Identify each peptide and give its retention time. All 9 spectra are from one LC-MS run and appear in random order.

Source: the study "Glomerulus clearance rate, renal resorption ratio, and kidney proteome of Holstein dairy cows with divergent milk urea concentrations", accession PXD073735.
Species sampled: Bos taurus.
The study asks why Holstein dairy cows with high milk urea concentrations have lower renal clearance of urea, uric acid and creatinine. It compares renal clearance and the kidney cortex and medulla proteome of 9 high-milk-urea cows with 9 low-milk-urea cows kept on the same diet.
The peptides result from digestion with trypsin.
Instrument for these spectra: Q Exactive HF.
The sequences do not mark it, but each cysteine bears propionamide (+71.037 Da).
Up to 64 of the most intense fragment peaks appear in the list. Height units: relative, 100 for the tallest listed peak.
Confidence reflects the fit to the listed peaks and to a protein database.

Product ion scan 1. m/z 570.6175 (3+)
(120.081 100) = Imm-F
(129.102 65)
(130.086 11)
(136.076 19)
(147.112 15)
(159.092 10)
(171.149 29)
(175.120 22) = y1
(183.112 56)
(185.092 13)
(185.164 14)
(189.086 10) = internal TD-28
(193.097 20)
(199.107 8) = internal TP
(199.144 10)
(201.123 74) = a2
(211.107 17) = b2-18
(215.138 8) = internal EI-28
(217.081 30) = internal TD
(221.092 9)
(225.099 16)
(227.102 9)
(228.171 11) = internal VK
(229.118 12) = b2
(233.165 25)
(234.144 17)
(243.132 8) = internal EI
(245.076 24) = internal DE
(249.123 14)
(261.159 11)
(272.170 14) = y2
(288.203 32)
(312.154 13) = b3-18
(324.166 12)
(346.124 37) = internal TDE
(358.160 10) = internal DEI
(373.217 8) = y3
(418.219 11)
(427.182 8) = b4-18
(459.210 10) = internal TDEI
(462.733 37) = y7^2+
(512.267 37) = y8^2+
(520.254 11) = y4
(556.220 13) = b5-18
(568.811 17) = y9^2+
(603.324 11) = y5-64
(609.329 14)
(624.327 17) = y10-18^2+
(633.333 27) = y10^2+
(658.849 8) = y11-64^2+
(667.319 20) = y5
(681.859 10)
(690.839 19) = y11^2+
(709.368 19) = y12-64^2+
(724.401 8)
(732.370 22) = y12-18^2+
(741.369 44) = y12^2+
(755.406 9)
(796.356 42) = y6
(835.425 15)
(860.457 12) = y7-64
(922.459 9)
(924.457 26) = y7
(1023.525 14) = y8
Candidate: EVTDEIVKEFM[+15.9949]TPR (near certain)
Elution time: 61.1 minutes

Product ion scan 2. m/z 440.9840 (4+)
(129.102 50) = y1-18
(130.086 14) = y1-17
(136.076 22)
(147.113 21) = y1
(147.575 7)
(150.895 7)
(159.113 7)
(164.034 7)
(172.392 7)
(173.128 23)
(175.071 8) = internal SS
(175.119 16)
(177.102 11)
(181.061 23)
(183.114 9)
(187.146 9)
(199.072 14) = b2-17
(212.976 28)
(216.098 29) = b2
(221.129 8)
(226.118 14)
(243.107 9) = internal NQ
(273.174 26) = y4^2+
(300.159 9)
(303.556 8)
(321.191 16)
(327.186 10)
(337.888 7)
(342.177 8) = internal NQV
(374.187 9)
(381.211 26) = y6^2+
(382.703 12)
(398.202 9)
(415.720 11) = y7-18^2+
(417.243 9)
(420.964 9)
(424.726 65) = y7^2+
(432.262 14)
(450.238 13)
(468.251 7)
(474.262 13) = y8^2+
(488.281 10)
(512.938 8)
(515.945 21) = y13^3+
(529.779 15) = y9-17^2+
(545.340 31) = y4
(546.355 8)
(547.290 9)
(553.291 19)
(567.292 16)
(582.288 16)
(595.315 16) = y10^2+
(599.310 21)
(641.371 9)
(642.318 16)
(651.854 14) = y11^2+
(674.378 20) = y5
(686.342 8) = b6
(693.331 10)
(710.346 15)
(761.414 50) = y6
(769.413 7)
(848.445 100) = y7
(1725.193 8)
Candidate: SQDKLNQVSSEIREK (near certain)
Elution time: 26.1 minutes

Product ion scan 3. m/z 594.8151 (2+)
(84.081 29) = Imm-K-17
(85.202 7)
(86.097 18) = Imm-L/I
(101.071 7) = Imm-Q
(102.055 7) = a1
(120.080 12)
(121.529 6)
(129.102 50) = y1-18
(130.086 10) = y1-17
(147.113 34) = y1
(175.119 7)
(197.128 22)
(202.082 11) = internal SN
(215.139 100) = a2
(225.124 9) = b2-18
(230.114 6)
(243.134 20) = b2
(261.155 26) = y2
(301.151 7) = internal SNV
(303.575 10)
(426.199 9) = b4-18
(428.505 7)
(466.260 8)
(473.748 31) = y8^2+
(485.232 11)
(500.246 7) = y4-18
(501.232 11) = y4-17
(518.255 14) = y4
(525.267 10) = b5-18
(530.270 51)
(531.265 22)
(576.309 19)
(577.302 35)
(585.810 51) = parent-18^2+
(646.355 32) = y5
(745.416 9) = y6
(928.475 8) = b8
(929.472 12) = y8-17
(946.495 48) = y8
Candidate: EISNVKQENK (near certain)
Elution time: 8.7 minutes

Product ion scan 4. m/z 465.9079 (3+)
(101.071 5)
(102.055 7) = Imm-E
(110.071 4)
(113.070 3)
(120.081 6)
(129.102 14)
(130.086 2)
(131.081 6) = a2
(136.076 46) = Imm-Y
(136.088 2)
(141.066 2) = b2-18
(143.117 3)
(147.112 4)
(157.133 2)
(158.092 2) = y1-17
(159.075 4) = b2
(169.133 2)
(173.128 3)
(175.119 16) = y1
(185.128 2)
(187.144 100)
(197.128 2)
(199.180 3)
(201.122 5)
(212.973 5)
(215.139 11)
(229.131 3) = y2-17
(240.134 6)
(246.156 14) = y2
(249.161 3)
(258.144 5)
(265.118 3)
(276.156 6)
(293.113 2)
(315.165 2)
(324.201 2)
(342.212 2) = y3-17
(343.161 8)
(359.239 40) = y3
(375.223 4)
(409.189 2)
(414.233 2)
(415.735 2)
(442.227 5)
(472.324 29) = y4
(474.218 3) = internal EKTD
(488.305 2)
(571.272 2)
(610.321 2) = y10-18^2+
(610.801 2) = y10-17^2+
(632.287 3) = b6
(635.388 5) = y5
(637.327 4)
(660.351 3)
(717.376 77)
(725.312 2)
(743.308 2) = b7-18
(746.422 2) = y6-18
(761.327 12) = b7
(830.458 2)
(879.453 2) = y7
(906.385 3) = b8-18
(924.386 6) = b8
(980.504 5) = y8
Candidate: GTEKTDEYLLAR (near certain)
Elution time: 32.4 minutes

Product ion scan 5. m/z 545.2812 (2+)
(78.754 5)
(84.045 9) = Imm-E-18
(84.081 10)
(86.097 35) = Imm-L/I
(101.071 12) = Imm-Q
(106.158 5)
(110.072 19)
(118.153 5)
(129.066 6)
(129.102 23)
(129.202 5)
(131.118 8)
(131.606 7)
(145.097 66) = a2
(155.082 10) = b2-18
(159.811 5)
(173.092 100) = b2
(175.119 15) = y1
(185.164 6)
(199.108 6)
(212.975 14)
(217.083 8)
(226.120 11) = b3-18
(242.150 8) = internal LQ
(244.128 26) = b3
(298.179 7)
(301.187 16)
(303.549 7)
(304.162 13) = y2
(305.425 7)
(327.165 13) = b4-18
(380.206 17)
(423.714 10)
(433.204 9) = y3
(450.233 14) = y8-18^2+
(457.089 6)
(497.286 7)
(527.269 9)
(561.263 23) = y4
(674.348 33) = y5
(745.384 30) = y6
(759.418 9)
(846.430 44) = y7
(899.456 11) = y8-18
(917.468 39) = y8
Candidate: TAATALQEER (near certain)
Elution time: 18.1 minutes

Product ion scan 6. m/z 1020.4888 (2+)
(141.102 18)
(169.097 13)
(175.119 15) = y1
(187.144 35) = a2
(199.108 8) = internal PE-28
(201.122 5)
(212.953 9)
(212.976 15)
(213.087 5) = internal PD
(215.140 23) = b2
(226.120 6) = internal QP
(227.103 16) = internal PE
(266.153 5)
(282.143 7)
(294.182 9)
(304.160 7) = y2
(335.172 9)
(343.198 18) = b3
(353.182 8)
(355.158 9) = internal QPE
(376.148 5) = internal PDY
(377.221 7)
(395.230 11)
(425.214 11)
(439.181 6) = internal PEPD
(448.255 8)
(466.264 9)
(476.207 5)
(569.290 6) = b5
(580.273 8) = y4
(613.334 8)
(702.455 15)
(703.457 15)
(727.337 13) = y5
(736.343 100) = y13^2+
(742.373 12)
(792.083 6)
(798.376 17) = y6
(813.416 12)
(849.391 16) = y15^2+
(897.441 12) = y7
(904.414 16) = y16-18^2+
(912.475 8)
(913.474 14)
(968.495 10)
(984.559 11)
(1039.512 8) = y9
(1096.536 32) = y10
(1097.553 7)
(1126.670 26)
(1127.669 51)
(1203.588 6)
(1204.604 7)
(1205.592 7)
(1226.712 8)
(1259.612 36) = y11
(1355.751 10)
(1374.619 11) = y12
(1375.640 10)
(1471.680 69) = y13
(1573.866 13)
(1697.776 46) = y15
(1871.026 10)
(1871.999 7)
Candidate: TLQPEPDYGAAVAFFEER (near certain)
Likely co-fragmented peptide: APPSIFAEVPQAQPVLVFK, 2+, precursor 1019.57. Ions: b2 169.097 | y2 294.182 | b4 353.182 | b5 466.264 | b6 613.334 | y6 702.455 | b8 813.416 | b9 912.475
Elution time: 77.5 minutes

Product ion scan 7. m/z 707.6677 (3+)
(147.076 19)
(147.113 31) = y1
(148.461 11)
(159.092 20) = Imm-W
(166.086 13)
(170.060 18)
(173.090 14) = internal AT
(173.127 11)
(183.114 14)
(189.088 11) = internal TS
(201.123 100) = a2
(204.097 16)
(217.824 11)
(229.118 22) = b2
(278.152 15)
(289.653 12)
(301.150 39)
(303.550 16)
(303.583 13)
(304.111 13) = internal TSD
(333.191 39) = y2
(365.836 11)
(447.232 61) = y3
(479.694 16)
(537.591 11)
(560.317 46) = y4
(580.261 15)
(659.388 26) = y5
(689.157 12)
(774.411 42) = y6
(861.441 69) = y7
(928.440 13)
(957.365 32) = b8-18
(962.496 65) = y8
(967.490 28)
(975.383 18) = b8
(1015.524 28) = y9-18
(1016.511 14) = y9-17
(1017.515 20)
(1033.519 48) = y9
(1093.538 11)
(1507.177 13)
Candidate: DLNNCQESLATSDVINWK (near certain)
Elution time: 64.4 minutes

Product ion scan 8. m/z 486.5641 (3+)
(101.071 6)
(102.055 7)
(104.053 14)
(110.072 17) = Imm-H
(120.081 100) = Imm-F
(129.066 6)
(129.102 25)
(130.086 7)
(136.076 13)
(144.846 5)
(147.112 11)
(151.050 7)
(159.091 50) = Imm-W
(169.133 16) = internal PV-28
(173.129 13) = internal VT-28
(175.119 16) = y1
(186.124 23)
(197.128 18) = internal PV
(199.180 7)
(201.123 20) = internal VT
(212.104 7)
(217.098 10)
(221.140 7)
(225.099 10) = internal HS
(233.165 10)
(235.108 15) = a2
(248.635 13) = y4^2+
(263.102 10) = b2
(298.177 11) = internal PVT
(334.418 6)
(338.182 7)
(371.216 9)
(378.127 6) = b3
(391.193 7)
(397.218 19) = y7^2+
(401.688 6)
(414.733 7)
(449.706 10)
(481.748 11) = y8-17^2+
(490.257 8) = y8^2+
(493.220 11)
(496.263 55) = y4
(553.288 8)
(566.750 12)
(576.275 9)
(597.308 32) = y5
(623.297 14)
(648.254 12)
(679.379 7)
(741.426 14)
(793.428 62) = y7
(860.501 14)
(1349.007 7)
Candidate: FDDTWPVTPHSR (near certain)
Elution time: 44.0 minutes

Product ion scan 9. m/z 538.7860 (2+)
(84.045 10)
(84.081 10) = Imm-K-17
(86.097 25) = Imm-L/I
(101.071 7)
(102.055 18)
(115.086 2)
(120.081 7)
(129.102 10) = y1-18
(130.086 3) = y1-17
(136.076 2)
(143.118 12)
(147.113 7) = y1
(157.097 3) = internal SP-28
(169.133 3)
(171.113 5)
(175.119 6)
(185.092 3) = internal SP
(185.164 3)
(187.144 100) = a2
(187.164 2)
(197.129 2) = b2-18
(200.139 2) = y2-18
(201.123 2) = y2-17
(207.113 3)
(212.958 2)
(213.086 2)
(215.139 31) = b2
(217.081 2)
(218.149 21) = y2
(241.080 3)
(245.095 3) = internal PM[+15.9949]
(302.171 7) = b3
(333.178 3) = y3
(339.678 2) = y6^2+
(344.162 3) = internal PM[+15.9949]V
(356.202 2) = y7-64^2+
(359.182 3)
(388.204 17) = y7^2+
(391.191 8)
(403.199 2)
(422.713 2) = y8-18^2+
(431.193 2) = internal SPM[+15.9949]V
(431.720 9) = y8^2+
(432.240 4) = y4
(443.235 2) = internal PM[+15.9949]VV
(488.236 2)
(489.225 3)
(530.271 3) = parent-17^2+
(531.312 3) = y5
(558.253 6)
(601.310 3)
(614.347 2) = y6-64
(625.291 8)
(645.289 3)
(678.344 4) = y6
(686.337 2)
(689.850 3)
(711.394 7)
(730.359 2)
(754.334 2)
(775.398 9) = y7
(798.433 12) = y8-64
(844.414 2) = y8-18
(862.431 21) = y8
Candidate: TISPM[+15.9949]VVDAK (near certain)
Elution time: 29.3 minutes